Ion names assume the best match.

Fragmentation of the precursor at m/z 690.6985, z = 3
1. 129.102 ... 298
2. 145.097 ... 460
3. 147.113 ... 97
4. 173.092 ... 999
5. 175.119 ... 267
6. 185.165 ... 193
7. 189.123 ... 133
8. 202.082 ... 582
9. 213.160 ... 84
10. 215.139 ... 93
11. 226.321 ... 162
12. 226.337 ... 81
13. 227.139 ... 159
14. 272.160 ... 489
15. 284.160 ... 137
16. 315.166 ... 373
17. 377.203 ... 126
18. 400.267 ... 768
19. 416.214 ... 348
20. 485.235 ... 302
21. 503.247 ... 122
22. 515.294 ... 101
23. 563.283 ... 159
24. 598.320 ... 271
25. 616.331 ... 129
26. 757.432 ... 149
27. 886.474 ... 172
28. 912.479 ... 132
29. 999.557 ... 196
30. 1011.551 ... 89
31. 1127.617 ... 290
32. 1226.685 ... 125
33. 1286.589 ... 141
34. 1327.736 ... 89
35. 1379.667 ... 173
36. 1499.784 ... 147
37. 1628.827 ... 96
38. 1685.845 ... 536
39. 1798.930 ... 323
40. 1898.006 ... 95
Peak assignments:
- a2, 145.097
- b2, 173.092
- y1, 175.119
- int VL-CO, 185.165
- int VL, 213.160
- b3, 272.160
- y3, 400.267
- int QLEN, 485.235
- y4, 515.294
- y6, 757.432
- y7, 886.474
- y8, 999.557
- y9, 1127.617
- y10, 1226.685
- y11, 1327.736
- y13, 1499.784
- y14, 1628.827
- y15, 1685.845
- y16, 1798.930
- y17, 1898.006
Proposed peptide: TAVLGEGDTVQLENKDPKR
Probability correct: 99%
Could also be: none close
Mods: none
Molecular formula: C87H148N26O32
Calculated monoisotopic mass: 2069.0753 Da
Precursor error: -0.8 ppm
Matched intensity: 61%
Backbone bonds with an ion: 14 of 18
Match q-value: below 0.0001
Species: Rattus norvegicus
Order not fixed by the main ion series: T1-A2, G7-D8, N14-K15, P17-K18

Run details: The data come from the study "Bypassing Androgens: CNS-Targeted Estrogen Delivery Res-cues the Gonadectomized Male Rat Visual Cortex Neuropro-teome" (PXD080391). Sample organism: Rattus norvegicus. Conditions of this sample: strain: Brown Norway; material: visual cortex; treatment: orchiectomy. The sample was digested using trypsin. Instrument of acquisition: Orbitrap Exploris 480.